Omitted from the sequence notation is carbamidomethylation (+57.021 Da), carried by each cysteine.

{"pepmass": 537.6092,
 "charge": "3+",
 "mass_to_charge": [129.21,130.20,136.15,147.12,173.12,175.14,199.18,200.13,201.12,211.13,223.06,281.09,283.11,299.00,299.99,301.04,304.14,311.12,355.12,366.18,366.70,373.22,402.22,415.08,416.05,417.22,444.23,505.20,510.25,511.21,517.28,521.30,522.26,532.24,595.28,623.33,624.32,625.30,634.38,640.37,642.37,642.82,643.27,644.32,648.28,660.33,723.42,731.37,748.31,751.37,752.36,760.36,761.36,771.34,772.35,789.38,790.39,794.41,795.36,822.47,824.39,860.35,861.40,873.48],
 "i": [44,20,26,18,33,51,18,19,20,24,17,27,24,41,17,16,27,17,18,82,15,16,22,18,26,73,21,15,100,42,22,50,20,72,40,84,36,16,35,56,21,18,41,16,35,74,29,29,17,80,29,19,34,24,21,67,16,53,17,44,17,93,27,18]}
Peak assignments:
y1: 175.14
y2: 304.14
y3: 417.22
b4: 510.25
b4 M+1: 511.21
y4: 532.24
b5: 623.33
b5 M+1: 624.32
y5: 660.33
b6: 751.37
b6 M+1: 752.36
y6: 789.38
y6 M+1: 790.39
b7: 822.47
y7: 860.35
y7 M+1: 861.40
Interpretation: (pyro)-QRIELQAEQDIER [99%]
Elemental formula: C67H111N21O25; Precursor error: -0.1 ppm; Intensity explained: 42%; Species: Trichodesmium erythraeum; Observed mass: 1609.806 Da; Residues the ladder does not order: Q1-E4

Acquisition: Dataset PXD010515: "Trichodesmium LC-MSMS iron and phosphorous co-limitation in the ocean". The origin of the sample is Trichodesmium erythraeum IMS101. Sample details: strain: IMS101. Cleaved with trypsin. Recorded on Orbitrap Fusion. Fragment tolerance: 0.5 m/z.